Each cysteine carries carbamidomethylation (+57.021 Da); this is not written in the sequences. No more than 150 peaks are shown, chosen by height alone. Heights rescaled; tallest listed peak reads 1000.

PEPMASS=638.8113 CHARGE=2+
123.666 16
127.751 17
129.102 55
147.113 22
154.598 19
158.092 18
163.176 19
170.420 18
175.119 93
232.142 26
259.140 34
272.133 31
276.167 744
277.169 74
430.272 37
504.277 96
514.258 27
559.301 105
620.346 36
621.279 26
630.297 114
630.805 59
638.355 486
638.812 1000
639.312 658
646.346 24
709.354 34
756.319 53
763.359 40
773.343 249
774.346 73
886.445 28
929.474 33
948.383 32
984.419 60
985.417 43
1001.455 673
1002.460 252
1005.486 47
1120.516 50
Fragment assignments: y1 175.119 | y2 276.167 | y4 504.277 | y7 763.359 | y9 1005.486 | y10 1120.516 | b2 272.133 | b4 514.258 | b7 773.343 | b9 1001.455 | y1-NH3 158.092 | y2-NH3 259.140 | b7-NH3 756.319 | b9-NH3 984.419 | precursor-NH3^2 630.297 | precursor^2 638.812 | y2 iso1 277.169 | precursor^2 iso1 639.312 | b7 iso1 774.346 | b9-NH3 iso1 985.417 | b9 iso1 1002.460
Assignment: RDLEGSDIDTR
Reliability: 0.99
Chemical formula: C50H85N17O22
Calculated monoisotopic mass: 1275.6055 Da
Matched intensity: 80%
Bonds covered: 6 of 10
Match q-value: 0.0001
Taxon: Homo sapiens
Residues the ladder does not order: L3-E4, G5-D7, I8-D9

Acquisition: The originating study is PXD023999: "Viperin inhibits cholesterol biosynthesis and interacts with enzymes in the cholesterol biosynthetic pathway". The sample material stems from Homo sapiens. Sample details: strain: HEK293T; material: cells; genotype: 3x-FLAG-viperin overexpression; treatment: anti-FLAG pull-down; extract: anti-FLAG immunoprecipitation. Peptides were produced with trypsin as the protease. The measurements used Orbitrap Fusion as the mass spectrometer and HCD for fragmentation.